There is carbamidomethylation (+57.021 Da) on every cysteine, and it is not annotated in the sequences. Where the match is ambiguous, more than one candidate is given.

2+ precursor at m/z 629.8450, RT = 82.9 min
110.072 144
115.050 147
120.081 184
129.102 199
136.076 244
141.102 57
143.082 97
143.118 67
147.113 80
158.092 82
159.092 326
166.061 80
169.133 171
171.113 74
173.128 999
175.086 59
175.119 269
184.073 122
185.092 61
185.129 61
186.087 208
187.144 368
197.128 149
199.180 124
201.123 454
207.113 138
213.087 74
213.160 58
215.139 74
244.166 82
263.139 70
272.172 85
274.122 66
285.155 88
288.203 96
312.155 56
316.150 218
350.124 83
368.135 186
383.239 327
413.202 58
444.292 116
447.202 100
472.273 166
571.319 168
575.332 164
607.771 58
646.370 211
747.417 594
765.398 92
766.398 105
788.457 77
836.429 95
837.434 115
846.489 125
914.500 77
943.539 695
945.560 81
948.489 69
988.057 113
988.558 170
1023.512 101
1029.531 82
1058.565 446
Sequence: TVDPVTAMGVLR
Confidence in the match: 0.99
Mods: none
Calculated mass: 1257.6751 Da
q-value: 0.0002
Protein match: hydroxyacylglutathione hydrolase (A0A0F7SFH2)
Location: 542-553
Species: Phaffia rhodozyma
Precursor neutral mass: 1257.675 Da
Order not fixed by the main ion series: T1-V2, G9-V10
Peak assignments:
110.072 144 none
115.050 147 none
120.081 184 none
129.102 199 none
136.076 244 none
141.102 57 none
143.082 97 none
143.118 67 none
147.113 80 none
158.092 82 y1-NH3
159.092 326 none
166.061 80 none
169.133 171 PV-CO internal
171.113 74 none
173.128 999 a2
175.086 59 none
175.119 269 y1
184.073 122 none
185.092 61 DP-CO internal
185.129 61 none
186.087 208 none
187.144 368 none
197.128 149 PV internal
199.180 124 none
201.123 454 b2
207.113 138 none
213.087 74 DP internal
213.160 58 VL internal
215.139 74 none
244.166 82 none
263.139 70 none
272.172 85 none
274.122 66 none
285.155 88 none
288.203 96 y2
312.155 56 VDP internal
316.150 218 b3
350.124 83 none
368.135 186 none
383.239 327 none
413.202 58 b4
444.292 116 y4
447.202 100 none
472.273 166 y9 2+
571.319 168 none
575.332 164 y5
607.771 58 none
646.370 211 y6
747.417 594 y7
765.398 92 none
766.398 105 none
788.457 77 none
836.429 95 none
837.434 115 none
846.489 125 y8
914.500 77 none
943.539 695 y9
945.560 81 none
948.489 69 none
988.057 113 none
988.558 170 none
1023.512 101 none
1029.531 82 none
1058.565 446 y10

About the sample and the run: Species of origin: Phaffia rhodozyma. Sample details: strain: CBS 6938; genotype: wild type; material: cells; time: 12 h culture; extract: K-ε-GG ubiquitin remnant peptide enrichment. The digest was prepared with trypsin. Mass spectrometer Q Exactive HF-X, fragmentation HCD.